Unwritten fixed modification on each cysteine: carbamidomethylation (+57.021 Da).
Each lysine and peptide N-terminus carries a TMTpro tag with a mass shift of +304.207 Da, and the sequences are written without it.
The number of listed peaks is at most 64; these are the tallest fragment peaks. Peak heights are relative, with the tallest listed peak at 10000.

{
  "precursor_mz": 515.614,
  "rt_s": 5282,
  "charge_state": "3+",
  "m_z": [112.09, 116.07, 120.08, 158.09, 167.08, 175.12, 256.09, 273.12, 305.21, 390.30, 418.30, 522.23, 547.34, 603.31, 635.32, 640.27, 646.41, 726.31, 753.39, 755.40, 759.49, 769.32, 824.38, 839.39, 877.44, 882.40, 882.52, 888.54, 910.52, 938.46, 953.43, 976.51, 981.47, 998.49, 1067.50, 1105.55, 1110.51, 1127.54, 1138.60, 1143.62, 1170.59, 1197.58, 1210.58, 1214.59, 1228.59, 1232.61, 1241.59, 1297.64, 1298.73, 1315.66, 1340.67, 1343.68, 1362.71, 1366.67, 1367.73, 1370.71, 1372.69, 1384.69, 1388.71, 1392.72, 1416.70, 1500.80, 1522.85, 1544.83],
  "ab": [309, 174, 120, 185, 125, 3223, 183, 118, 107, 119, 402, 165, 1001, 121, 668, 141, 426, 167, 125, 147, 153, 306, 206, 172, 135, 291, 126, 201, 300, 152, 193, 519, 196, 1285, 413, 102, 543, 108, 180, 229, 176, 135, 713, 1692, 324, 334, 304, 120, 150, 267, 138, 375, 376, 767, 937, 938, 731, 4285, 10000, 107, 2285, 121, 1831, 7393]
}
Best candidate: IEVIEIMTDR with a sodium ion in place of a proton (+21.982 Da) (unlocalised)
How sure: fairly high
Fragment matches: 1544.83 [prec+] | 175.12 [y1+] | 998.49 [y8+] | 547.34 [b2+] | 1370.71 [b9+] | 635.32 [y5+] | 1110.51 [y9-NH3+] | 646.41 [b3+] | 418.30 [b1+] | 112.09 [immonium R-NH3] | 769.32 [y6-NH3+] | 910.52 [b5+] | 882.40 [y7-NH3+] | 981.47 [y8-NH3+] | 158.09 [y1-NH3+] | 522.23 [y4+] | 759.49 [b4+] | 882.52 [a5+] | 390.30 [a1+] | 273.12 [y2-NH3+] | 1127.54 [y9+] | 305.21 [tag ion]

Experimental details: Sampled organism(s): Rattus norvegicus. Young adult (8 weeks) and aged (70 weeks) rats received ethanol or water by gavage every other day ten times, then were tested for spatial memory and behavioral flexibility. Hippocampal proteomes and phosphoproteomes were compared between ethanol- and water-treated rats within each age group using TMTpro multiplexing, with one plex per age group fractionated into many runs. Conditions of this sample: material: hippocampus; time: young adult (8 weeks old at start); tmt mix: ethanol gavage and water gavage rats; fraction: 24. Digestion of the proteins employed trypsin. Instrument | Q Exactive HF.